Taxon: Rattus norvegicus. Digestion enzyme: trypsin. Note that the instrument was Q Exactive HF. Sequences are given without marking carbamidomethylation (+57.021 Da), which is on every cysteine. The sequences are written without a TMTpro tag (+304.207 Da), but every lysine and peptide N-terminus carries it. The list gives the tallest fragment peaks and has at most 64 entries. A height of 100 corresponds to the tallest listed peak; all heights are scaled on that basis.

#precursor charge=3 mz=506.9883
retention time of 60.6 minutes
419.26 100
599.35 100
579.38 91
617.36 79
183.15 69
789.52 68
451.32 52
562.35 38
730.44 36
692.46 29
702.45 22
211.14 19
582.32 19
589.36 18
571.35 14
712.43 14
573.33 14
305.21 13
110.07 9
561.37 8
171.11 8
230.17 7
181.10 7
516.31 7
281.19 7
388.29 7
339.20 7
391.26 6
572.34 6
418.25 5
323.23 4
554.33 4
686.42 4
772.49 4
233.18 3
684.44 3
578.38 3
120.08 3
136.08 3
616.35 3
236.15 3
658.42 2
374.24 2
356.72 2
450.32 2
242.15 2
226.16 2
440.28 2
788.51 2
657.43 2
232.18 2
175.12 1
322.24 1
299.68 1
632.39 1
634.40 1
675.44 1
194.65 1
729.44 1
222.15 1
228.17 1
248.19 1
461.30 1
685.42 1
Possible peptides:
  NPTIPIQK | firm, 99%
PTMs: only the fixed ones
Intensity explained: 82%
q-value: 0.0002
Precursor neutral mass: 1517.943 Da
Stretches of unproven order: none
Marked peaks:
419.26 100 [b1]
599.35 100 [b3-H2O]
579.38 91 [y2]
617.36 79 [b3]
183.15 69 [int. IP-CO]
789.52 68 [y4]
451.32 52 [y1]
562.35 38 [y2-NH3]
730.44 36 [b4]
692.46 29 [y3]
702.45 22 [a4]
211.14 19 [int. IP]
582.32 19 [?]
589.36 18 [a3]
571.35 14 [?]
712.43 14 [b4-H2O]
573.33 14 [?]
305.21 13 [intact tag]
110.07 9 [?]
561.37 8 [y2-H2O]
171.11 8 [?]
230.17 7 [?]
181.10 7 [?]
516.31 7 [b2]
281.19 7 [?]
388.29 7 [?]
339.20 7 [int. PIQ]
391.26 6 [a1]
572.34 6 [?]
418.25 5 [?]
323.23 4 [?]
554.33 4 [?]
686.42 4 [?]
772.49 4 [y4-NH3]
233.18 3 [?]
684.44 3 [?]
578.38 3 [?]
120.08 3 [?]
136.08 3 [?]
616.35 3 [?]
236.15 3 [?]
658.42 2 [?]
374.24 2 [?]
356.72 2 [?]
450.32 2 [?]
242.15 2 [int. IQ]
226.16 2 [y1²⁺]
440.28 2 [?]
788.51 2 [?]
657.43 2 [?]
232.18 2 [?]
175.12 1 [?]
322.24 1 [?]
299.68 1 [?]
632.39 1 [?]
634.40 1 [?]
675.44 1 [y3-NH3]
194.65 1 [?]
729.44 1 [?]
222.15 1 [?]
228.17 1 [?]
248.19 1 [?]
461.30 1 [?]
685.42 1 [?]